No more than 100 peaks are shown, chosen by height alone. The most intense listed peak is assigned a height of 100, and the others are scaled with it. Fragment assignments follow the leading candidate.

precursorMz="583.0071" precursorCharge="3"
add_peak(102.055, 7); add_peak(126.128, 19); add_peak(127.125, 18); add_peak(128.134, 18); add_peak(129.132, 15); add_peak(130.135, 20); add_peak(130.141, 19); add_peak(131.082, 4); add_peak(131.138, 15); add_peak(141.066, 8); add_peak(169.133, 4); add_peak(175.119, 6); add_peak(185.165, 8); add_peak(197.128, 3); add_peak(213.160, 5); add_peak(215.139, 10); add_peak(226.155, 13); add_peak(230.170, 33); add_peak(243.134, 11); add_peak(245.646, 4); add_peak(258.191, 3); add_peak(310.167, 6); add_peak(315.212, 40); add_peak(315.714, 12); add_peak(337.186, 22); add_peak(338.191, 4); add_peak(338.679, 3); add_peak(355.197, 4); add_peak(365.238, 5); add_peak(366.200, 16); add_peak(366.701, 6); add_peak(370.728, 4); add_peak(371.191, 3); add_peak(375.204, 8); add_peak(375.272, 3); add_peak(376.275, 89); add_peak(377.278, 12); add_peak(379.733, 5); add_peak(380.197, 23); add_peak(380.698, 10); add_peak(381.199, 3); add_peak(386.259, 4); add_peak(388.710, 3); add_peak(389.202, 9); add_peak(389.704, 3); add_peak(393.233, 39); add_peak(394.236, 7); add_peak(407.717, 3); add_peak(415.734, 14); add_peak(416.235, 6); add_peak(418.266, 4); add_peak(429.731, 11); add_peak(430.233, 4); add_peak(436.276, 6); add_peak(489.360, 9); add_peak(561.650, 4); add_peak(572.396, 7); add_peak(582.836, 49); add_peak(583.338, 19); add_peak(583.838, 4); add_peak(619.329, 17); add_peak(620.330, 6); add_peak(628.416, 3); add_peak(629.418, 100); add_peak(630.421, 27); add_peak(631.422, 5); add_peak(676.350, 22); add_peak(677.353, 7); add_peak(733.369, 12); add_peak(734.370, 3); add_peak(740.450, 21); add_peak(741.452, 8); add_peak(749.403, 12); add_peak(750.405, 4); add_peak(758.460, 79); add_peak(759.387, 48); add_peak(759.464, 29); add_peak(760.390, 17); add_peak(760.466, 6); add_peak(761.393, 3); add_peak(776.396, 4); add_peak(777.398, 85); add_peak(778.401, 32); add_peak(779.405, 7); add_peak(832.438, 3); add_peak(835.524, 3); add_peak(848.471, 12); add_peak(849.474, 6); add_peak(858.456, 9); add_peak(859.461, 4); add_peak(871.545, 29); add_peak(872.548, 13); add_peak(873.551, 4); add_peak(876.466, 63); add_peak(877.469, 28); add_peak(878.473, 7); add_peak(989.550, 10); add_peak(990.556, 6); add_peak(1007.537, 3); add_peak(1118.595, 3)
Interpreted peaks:
376.275 y1+ +K[TMT6plex]
489.360 y2+ +I
572.396 y3+ +T[Dehydrated]
629.418 y4+ +G
315.212 y4++
758.460 y5+ +E
379.733 y5++
871.545 y6+ +L
436.276 y6++
393.233 b1+ +[TMT6plex]-Y
619.329 b3+ +PE
676.350 b4+ +G
777.398 b5+ +T
876.466 b6+ +V
989.550 b7+ +L
1118.595 b8+ +E
740.450 y5-H2O+
370.728 y5-H2O++
759.387 b5-H2O+
858.456 b6-H2O+
365.238 a1+
749.403 a5+
848.471 a6+
141.066 int. GT[Dehydrated]
169.133 int. T[Dehydrated]I-CO
185.165 int. VL-CO
197.128 int. T[Dehydrated]I
213.160 int. VL
215.139 int. LE-CO
243.134 int. LE
102.055 Imm-E
230.170 whole tag
126.128 reporter
127.125 reporter
128.134 reporter
129.132 reporter
130.135 reporter
130.141 reporter
131.138 reporter
315.714 y4++ M+1
377.278 y1+ M+1
394.236 b1+ M+1
620.330 b3+ M+1
630.421 y4+ M+1
631.422 y4+ M+2
677.353 b4+ M+1
741.452 y5-H2O+ M+1
750.405 a5+ M+1
759.464 y5+ M+1
760.390 b5-H2O+ M+1
760.466 y5+ M+2
761.393 b5-H2O+ M+2
778.401 b5+ M+1
779.405 b5+ M+2
849.474 a6+ M+1
859.461 b6-H2O+ M+1
872.548 y6+ M+1
873.551 y6+ M+2
877.469 b6+ M+1
878.473 b6+ M+2
990.556 b7+ M+1
Hits:
  [TMT6plex]-YPEGTVLEGT[Dehydrated]IK[TMT6plex] (confidence 0.90)
Modifications: a TMT 6/10/11-plex tag on the N-terminus, dehydration on T10 and a TMT 6/10/11-plex tag on K12
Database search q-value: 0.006
Protein match: Small ribosomal subunit protein bS1 (DQK91_03295, A0A6P1ZKT8)
Taxon: Oceanidesulfovibrio marinus
Measured neutral mass: 1745.999 Da
Order not shown by the fragments: P2-E3

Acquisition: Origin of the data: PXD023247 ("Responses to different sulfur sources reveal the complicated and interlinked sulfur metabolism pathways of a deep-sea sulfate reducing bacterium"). Species of origin: Oceanidesulfovibrio marinus. The protein sample was treated with trypsin for digestion. Spectra were recorded on Q Exactive Plus using HCD fragmentation.